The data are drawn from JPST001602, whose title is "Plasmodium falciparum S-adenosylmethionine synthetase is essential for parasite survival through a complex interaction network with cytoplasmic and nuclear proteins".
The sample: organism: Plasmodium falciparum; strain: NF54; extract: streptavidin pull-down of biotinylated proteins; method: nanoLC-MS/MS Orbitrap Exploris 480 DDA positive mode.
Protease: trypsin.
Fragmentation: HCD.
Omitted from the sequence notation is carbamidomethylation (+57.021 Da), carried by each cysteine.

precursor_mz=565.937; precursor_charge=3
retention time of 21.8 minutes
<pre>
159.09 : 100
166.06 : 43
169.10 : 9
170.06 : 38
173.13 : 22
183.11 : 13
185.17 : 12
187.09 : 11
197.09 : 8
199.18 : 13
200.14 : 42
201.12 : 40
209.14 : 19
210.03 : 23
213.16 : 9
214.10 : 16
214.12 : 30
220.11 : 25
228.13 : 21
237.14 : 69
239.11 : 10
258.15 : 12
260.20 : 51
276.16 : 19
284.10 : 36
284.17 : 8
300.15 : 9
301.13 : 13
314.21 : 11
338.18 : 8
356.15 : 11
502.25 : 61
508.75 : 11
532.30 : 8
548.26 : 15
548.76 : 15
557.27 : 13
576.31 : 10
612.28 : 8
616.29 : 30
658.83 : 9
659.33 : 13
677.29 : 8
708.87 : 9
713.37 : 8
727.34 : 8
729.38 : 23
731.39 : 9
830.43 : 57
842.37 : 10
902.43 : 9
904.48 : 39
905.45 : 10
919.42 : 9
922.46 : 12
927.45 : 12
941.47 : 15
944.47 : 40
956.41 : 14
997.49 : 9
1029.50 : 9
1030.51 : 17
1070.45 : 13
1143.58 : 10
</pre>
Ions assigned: 197.09 [b2-NH3], 214.12 [b2], 284.17 [y2], 338.18 [y3-NH3], 727.34 [y6], 842.37 [y7], 956.41 [y8], 1070.45 [y9]
Interpretation: VNLADLNNDEDQAHK
Posterior probability: 0.90
Calculated monoisotopic mass: 1694.7860 Da | Share of listed intensity explained: 8% | Cleavages seen: 6 of 14